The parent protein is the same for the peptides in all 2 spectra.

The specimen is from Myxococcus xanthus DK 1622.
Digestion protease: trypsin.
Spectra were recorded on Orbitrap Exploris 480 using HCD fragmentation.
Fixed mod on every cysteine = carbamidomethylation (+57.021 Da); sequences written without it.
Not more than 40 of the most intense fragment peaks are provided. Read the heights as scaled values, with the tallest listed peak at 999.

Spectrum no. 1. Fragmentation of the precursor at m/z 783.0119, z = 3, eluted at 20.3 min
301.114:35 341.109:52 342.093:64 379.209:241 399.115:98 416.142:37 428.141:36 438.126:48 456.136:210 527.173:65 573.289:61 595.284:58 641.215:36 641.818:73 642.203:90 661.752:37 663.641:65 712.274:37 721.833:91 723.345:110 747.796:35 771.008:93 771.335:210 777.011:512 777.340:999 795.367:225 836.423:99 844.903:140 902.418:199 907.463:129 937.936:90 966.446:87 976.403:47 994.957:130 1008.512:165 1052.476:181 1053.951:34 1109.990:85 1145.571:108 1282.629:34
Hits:
1) QDDGGADVFCHHTAIQTDGFR, probability 0.99
Fragment assignments: int(DGGA) (301.11) | b3-H2O (341.11) | b3-NH3 (342.09) | y3 (379.21) | b4-NH3 (399.12) | b4 (416.14) | b5-NH3 (456.14) | b6-NH3 (527.17) | y10 2+ (573.29) | y5 (595.28) | b7-H2O (641.22) | y11 2+ (641.82) | b7-NH3 (642.20) | b12-NH3 2+ (661.75) | y18 3+ (663.64) | b13-NH3 2+ (712.27) | y12 2+ (721.83) | y6 (723.35) | b14-NH3 2+ (747.80) | p-H2O 3+ (777.01) | p-NH3 3+ (777.34) | y13 2+ (795.37) | y7 (836.42) | y14 2+ (844.90) | y15 2+ (902.42) | y8 (907.46) | y16 2+ (937.94) | y17 2+ (966.45) | b18-NH3 2+ (976.40) | y18 2+ (994.96) | y9 (1008.51) | y19 2+ (1052.48) | y20 2+ (1109.99) | y10 (1145.57) | y11 (1282.63)

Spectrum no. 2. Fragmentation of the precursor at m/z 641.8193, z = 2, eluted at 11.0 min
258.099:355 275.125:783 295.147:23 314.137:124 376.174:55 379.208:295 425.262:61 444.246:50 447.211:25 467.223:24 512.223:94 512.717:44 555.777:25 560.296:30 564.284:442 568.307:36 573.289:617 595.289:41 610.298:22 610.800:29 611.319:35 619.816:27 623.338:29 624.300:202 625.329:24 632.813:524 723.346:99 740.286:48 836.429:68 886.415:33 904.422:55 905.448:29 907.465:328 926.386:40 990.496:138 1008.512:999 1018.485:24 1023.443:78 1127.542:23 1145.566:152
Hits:
1) HHTAIQTDGFR, probability 0.99
Fragment assignments: b2 (275.13) | b3 (376.17) | y3 (379.21) | b4 (447.21) | b5 (560.30) | y10-H2O 2+ (564.28) | y10 2+ (573.29) | y5 (595.29) | p-H2O 2+ (632.81) | y6 (723.35) | y7 (836.43) | b8-H2O (886.42) | b8 (904.42) | y8 (907.47) | y9-H2O (990.50) | y9 (1008.51) | y10 (1145.57)

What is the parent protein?
Cold-shock protein CspA (cspA, Q1DBV4).

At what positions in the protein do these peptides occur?
QDDGGADVFCHHTAIQTDGFR (20-40), HHTAIQTDGFR (30-40).

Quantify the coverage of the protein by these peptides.
31% of the protein: 21 of 68 residues.